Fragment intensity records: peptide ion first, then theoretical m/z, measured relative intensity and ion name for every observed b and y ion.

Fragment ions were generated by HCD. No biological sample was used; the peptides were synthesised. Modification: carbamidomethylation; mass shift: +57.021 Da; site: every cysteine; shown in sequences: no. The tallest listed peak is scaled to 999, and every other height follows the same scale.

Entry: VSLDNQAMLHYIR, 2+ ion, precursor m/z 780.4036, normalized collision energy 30
175.1190	883	y1
187.1077	321	b2
288.2030	125	y2
451.2664	677	y3
573.2979	171	y9++
588.3253	857	y4
687.3533	355	y11++
701.4093	555	y5
728.3574	141	b7
730.8694	389	y12++
832.4498	681	y6
903.4869	999	y7
1031.5455	174	y8
1145.5884	364	y9
1373.6995	158	y11

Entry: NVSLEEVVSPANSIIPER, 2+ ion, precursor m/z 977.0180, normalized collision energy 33
175.1190	178	y1
214.1186	380	b2
301.1506	126	b3
304.1616	19	y2
401.2143	853	y3
414.2347	42	b4
514.2984	129	y4
543.2773	112	b5
627.3824	29	y5
672.3199	226	b6
714.4145	73	y6
771.3883	177	b7
828.4574	46	y7
870.4567	52	b8
870.4623	52	y16++
899.4945	27	y8
957.4888	24	b9
996.5472	808	y9
1083.5793	999	y10
1182.6477	790	y11
1281.7162	286	y12
1410.7587	194	y13
1539.8013	178	y14
1652.8854	28	y15
1739.9174	41	y16

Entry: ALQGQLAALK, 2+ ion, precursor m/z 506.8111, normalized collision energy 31
147.1128	167	y1
185.1284	389	b2
260.1969	141	y2
313.1870	84	b3
322.2105	10	y6++
331.2340	272	y3
350.7213	2	y7++
370.2085	67	b4
402.2711	356	y4
414.7505	77	y8++
471.2926	36	y9++
498.2671	29	b5
515.3552	204	y5
611.3511	12	b6
643.4138	87	y6
682.3882	43	b7
700.4352	999	y7
753.4254	6	b8
828.4938	553	y8
941.5778	9	y9

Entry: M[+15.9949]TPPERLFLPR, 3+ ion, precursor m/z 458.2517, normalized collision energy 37
175.1190	98	y1
249.0903	54	b2
272.1717	84	y2
385.2558	39	y3
401.2583	117	y6++
465.7796	45	y7++
514.3060	999	y8++
532.3242	68	y4
562.8324	832	y9++
613.3562	30	y10++
645.4083	96	y5
801.5094	7	y6
930.5519	3	y7
1027.6047	11	y8

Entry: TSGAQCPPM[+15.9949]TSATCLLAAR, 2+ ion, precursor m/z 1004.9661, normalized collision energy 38
175.1190	306	y1
189.0870	74	b2
246.1084	290	b3
246.1561	156	y2
317.1456	355	b4
317.1932	234	y3
430.2773	158	y4
445.2041	279	b5
543.3613	120	y5
605.2348	84	b6
654.3259	300	y12++
702.8524	999	y13++
804.4396	368	y7
875.4767	322	y8
962.5088	662	y9
1063.5564	690	y10
1210.5918	81	y11
1307.6447	277	y12
1404.6974	533	y13
1564.7280	33	y14

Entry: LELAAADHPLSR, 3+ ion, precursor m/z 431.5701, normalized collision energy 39
175.1190	616	y1
236.6475	58	y4++
243.1339	348	b2
262.1510	78	y2
305.1770	173	y5++
362.6905	61	y6++
375.2350	88	y3
398.2090	57	y7++
433.7276	149	y8++
469.2462	121	y9++
472.2878	999	y4
609.3467	698	y5
724.3737	133	y6
795.4108	117	y7
866.4479	165	y8
937.4850	78	y9

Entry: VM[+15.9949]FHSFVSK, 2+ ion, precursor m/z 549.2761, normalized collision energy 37
147.1128	522	y1
234.1448	999	y2
247.1111	433	b2
333.2133	159	y3
352.6899	356	y6++
394.1795	45	b3
426.2242	191	y7++
480.2816	222	y4
499.7419	264	y8++
531.2384	94	b4
567.3137	647	y5
704.3726	531	y6
765.3389	253	b6
851.4410	451	y7
864.4073	100	b7
998.4764	80	y8

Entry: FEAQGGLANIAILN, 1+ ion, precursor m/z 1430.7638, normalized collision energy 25
277.1183	21	b2
348.1554	27	b3
476.2140	45	b4
533.2354	19	b5
590.2569	38	b6
703.3409	209	b7
728.4301	34	y7
774.3781	312	b8
841.5142	13	y8
888.4210	346	b9
955.5571	57	y10
1001.5051	999	b10
1072.5422	624	b11
1083.6157	30	y11
1154.6528	30	y12
1185.6262	659	b12
1298.7103	261	b13

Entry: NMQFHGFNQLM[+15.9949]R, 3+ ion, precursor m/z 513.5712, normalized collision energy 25
175.1190	74	y1
246.0907	193	b2
282.1521	29	y4++
322.1544	211	y2
329.6419	13	b5++
339.1736	44	y5++
358.1527	9	b6++
374.1493	76	b3
431.6869	10	b7++
435.2384	265	y3
441.2185	26	y7++
488.7083	25	b8++
509.7480	329	y8++
521.2177	9	b4
552.7376	28	b9++
563.2970	149	y4
583.2822	535	y9++
647.3115	999	y10++
658.2766	11	b5
677.3399	127	y5
712.8317	470	y11++
715.2980	12	b6
824.4083	44	y6
862.3665	30	b7
881.4298	213	y7
976.4094	20	b8
1018.4887	55	y8
1104.4680	7	b9
1165.5571	9	y9

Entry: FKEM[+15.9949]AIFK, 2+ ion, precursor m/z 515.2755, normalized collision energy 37
147.1128	729	y1
276.1707	393	b2
276.6280	11	b4++
294.1812	999	y2
312.1465	26	b5++
405.2133	141	b3
407.2653	182	y3
441.7413	287	y7++
478.3024	219	y4
552.2487	31	b4
623.2858	159	b5
625.3378	118	y5
736.3698	222	b6
754.3804	501	y6
882.4753	80	y7

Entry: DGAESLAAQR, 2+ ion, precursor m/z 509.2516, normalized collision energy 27
173.0557	237	b2
175.1190	88	y1
244.0928	303	b3
279.6715	8	y5++
303.1775	105	y2
323.1876	11	y6++
373.1354	233	b4
374.2146	328	y3
387.7089	18	y7++
423.2274	27	y8++
445.2518	750	y4
451.7382	11	y9++
460.1674	98	b5
558.3358	396	y5
573.2515	52	b6
644.2886	38	b7
645.3679	999	y6
715.3257	16	b8
774.4105	442	y7
843.3843	5	b9
845.4476	64	y8
902.4690	35	y9

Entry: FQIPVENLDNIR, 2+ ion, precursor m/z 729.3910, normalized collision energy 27
175.1190	11	y1
276.1343	999	b2
288.2030	7	y2
389.2183	187	b3
402.2459	31	y3
486.2711	4	b4
486.7591	2	y8++
517.2729	19	y4
535.2855	284	y9++
585.3395	5	b5
591.8275	160	y10++
630.3569	12	y5
655.8568	2	y11++
714.3821	4	b6
744.3999	40	y6
828.4250	2	b7
873.4424	58	y7
941.5091	2	b8
972.5109	30	y8
1069.5636	922	y9
1182.6477	117	y10
1283.6631	1	b11

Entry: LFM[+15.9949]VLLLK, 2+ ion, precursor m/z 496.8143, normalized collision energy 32
147.1128	345	y1
260.1969	311	y2
261.1598	303	b2
366.7380	31	y6++
373.2809	277	y3
408.1952	182	b3
440.2722	336	y7++
486.3650	276	y4
507.2636	190	b4
585.4334	533	y5
620.3477	195	b5
732.4688	999	y6
879.5372	448	y7